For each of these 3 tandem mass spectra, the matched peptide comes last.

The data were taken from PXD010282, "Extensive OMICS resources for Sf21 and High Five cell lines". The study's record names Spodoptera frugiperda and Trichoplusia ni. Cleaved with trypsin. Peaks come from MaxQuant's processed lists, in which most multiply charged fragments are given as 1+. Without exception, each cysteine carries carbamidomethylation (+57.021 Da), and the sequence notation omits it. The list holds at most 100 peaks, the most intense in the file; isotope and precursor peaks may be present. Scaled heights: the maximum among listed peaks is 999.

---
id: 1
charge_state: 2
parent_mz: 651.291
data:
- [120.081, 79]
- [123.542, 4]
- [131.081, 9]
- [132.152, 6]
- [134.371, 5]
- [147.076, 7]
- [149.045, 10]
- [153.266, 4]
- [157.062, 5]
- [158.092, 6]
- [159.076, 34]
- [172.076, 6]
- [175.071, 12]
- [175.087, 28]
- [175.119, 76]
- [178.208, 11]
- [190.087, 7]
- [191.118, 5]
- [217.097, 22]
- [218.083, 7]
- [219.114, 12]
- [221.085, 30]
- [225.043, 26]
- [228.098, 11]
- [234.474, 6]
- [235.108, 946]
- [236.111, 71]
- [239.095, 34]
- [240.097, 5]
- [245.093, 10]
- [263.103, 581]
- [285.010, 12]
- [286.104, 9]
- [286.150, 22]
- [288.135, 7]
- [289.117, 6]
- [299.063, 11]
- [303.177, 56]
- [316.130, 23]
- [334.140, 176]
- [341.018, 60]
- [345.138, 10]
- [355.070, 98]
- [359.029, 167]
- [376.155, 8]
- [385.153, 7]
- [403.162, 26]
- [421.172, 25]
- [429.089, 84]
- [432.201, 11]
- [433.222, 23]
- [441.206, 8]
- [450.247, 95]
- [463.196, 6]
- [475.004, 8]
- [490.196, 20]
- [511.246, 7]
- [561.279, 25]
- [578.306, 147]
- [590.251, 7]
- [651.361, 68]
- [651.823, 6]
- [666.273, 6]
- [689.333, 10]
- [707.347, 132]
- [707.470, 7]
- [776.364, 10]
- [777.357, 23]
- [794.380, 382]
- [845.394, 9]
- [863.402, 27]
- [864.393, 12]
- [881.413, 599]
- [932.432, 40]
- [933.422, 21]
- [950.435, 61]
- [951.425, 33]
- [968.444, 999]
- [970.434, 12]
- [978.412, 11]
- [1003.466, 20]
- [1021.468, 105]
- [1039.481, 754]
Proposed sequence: DFASSSEQFQR (confidence 99%)
Matched peaks: immonium F 120.081 | internal AS-CO 131.081 | internal SS-CO 147.076 | internal SS-H2O 157.062 | y1-NH3 158.092 | internal AS 159.076 | internal SS 175.071 | y1 175.119 | internal FA-CO 191.118 | internal FA 219.114 | a2 235.108 | a2 isotope 236.111 | b2-H2O 245.093 | b2 263.103 | y2-NH3 286.150 | y2 303.177 | b3-H2O 316.130 | b3 334.140 | internal SEQ 345.138 | b4-H2O 403.162 | b4 421.172 | y7-H2O++ 432.201 | y3-NH3 433.222 | y7++ 441.206 | y3 450.247 | b5-H2O 490.196 | y4-NH3 561.279 | y4 578.306 | y5-H2O 689.333 | y5 707.347 | y6-H2O 776.364 | y6-NH3 777.357 | y6 794.380 | y7-H2O 863.402 | y7-NH3 864.393 | y7 881.413 | y8-H2O 950.435 | y8-NH3 951.425 | y8 968.444 | y9-H2O 1021.468 | y9 1039.481

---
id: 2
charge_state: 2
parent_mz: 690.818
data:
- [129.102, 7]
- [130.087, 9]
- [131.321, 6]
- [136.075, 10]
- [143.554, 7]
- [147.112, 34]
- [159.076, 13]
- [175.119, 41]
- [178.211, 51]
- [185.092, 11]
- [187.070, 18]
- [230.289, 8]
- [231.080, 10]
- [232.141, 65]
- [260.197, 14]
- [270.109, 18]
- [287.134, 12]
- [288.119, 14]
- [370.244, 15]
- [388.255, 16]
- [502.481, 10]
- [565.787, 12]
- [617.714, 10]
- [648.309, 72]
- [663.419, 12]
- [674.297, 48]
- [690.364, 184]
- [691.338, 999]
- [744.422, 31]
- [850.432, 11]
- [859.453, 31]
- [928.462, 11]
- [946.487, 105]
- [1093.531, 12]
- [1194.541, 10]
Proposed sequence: DATM(+15.99)SDENIQIK (confidence 99%)
Matched peaks: y1-H2O 129.102 | y1-NH3 130.087 | y1 147.112 | a2 159.076 | b2 187.070 | y2 260.197 | b3-H2O 270.109 | b3 288.119 | y3-H2O 370.244 | y3 388.255 | y6 744.422 | y7 859.453 | y8-H2O 928.462 | y8 946.487 | y9 1093.531

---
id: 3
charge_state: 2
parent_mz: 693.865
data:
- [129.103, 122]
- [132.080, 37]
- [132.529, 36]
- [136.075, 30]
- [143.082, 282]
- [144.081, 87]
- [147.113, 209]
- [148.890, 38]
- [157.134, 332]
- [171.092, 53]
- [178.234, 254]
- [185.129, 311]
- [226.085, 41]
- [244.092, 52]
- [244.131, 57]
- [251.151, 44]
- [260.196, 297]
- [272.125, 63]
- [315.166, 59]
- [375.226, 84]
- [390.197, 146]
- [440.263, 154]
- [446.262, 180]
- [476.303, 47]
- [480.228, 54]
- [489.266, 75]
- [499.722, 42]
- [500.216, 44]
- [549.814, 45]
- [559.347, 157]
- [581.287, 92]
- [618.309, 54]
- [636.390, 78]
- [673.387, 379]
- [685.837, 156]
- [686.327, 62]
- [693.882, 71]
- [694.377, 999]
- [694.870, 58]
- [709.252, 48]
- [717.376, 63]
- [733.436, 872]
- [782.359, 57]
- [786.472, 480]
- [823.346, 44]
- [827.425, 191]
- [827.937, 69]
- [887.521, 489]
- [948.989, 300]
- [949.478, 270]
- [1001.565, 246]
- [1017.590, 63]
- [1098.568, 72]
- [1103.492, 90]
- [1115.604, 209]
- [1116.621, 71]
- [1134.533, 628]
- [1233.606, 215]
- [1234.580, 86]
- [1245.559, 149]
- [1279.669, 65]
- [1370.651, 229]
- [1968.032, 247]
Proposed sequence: AAENNTLNLADIK (confidence 99%)
Matched peaks: y1-H2O 129.103 | b2 143.082 | y1 147.113 | a3 244.131 | y2 260.196 | b3 272.125 | y3 375.226 | y4 446.262 | b5 500.216 | y5 559.347 | y6 673.387 | y7 786.472 | y8 887.521 | y9 1001.565 | y10 1115.604